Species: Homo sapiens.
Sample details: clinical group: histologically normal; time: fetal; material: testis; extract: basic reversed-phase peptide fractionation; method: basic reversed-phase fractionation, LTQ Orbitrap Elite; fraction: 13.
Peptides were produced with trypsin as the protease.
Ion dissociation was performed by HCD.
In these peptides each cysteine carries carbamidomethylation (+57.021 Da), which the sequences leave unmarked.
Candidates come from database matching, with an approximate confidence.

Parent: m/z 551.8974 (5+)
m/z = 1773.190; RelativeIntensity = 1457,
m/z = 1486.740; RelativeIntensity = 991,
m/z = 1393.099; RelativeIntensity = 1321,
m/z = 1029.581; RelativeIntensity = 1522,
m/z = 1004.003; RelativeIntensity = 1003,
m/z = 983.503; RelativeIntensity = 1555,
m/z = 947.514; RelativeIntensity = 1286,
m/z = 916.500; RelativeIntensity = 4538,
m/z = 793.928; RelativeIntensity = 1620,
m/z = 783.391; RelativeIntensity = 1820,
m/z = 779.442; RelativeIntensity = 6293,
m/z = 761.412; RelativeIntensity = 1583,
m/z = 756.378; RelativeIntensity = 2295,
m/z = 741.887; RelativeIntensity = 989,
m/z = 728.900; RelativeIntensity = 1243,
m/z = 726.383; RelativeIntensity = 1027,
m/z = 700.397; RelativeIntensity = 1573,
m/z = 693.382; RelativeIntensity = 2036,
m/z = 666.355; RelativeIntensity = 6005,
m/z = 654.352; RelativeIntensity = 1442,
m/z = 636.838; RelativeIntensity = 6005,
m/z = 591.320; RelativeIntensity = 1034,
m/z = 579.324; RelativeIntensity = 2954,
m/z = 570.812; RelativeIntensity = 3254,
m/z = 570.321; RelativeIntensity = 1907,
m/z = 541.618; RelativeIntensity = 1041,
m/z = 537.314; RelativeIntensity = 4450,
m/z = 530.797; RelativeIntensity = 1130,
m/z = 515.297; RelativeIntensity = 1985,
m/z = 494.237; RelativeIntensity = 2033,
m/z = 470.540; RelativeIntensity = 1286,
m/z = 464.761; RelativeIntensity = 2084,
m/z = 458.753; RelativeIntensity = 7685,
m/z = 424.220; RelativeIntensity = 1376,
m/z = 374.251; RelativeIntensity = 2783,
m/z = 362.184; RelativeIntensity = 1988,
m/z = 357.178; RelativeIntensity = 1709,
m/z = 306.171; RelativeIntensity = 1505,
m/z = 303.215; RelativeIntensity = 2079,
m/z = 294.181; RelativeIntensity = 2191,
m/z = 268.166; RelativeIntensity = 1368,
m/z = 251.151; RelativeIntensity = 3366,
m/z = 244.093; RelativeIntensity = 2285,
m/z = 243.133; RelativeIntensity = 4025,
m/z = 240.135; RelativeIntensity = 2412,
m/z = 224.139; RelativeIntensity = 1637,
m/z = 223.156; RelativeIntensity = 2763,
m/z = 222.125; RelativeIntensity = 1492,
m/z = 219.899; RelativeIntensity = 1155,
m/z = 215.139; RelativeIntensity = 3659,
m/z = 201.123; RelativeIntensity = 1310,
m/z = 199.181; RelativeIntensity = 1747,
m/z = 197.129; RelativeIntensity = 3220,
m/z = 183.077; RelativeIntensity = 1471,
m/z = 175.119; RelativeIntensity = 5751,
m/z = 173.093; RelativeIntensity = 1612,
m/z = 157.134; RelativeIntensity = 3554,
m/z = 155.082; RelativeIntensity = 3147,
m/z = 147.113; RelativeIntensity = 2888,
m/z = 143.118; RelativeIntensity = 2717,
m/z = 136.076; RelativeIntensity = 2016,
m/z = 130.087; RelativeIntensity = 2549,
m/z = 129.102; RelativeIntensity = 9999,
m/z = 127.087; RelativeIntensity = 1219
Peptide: EALEKTEKQLEAIDQLHLEYAKR
Est. probability: 0.99
PTMs: none | Monoisotopic mass: 2754.4552 Da | Error: -1.7 ppm | Intensity explained: 57% | Source protein: Alpha-actinin-4 (ACTN4, O43707) | Protein positions: 514-536 | Species: Homo sapiens | Residues the ladder does not order: E1-E11
Explained peaks: 136.08 = immonium Y | 173.09 = a2 | 175.12 = y1 | 183.08 = b2-H2O | 215.14 = internal LE-CO | 223.16 = internal LH-CO | 243.13 = internal LE | 244.09 = internal DQ | 251.15 = internal LH | 303.22 = y2 | 306.17 = y7+++ | 357.18 = internal IDQ | 374.25 = y3 | 458.75 = y7++ | 494.24 = internal DQLH | 515.30 = y8++ | 537.31 = y4 | 570.32 = y9-H2O++ | 570.81 = y9-NH3++ | 579.32 = y9++ | 636.84 = y10++ | 654.35 = b6-H2O | 666.36 = y5 | 693.38 = y11++ | 728.90 = y12++ | 779.44 = y6 | 783.39 = b7-H2O | 916.50 = y7 | 1029.58 = y8